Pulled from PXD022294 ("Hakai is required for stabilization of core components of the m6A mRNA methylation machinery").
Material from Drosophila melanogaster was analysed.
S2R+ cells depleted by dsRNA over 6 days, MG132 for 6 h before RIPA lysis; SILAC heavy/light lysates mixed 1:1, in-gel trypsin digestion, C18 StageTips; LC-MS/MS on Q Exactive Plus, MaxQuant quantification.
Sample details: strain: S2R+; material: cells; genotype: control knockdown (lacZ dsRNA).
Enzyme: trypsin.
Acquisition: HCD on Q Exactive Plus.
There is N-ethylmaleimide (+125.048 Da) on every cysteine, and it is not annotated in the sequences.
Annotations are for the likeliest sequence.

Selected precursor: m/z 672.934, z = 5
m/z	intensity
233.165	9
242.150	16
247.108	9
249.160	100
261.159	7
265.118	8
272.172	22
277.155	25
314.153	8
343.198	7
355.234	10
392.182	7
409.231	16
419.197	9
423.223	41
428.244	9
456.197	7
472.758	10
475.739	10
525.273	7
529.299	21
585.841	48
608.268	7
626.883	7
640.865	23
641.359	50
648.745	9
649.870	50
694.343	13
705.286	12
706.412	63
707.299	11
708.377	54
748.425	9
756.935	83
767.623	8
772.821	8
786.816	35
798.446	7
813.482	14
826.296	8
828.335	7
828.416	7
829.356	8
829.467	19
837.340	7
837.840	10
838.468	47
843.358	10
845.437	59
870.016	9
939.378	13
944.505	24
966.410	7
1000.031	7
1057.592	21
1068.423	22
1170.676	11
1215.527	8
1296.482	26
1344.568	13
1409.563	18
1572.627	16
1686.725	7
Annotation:
  272.172 y2 +PR
  409.231 y3 +H
  708.377 y6 +GLE
  845.437 y7 +H
  423.223 y7^2
  944.505 y8 +V
  472.758 y8^2
  1057.592 y9 +L
  529.299 y9^2
  1170.676 y10 +L
  585.841 y10^2
  649.870 y11^2 +Q
  706.412 y12^2 +L
  756.935 y13^2 +T
  838.468 y14^2 +Y
  277.155 b2 +YI
  392.182 b3 +D
  1215.527 b10
  608.268 b10^2
  1344.568 b11 +E
  1572.627 b12 +C
  786.816 b12^2
  843.358 b13^2 +L
  828.416 y7-NH3
  640.865 y11-H2O^2
  641.359 y11-NH3^2
  748.425 y13-NH3^2
  829.467 y14-H2O^2
  1000.031 y16-H2O^2
  966.410 b15-H2O^2
  249.160 a2
  242.150 internal-QL
  247.108 internal-YT-H2O
  265.118 internal-YT
  343.198 internal-TLQ
  355.234 internal-LQL
Likeliest peptide: YIDSNEDHQLECLYTLQLLVHGLEHPR - 99%
Mods: only the fixed ones; Formula: C149H226N40O47S; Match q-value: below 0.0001; Source protein: Eukaryotic translation initiation factor 4G1, isoform B (eIF4G1, A8DZ29); Protein positions: 1839-1865; Precursor neutral mass: 3359.634 Da; Residues whose order the peaks leave open: Y1-I2, S4-L10, G22-E24, P26-R27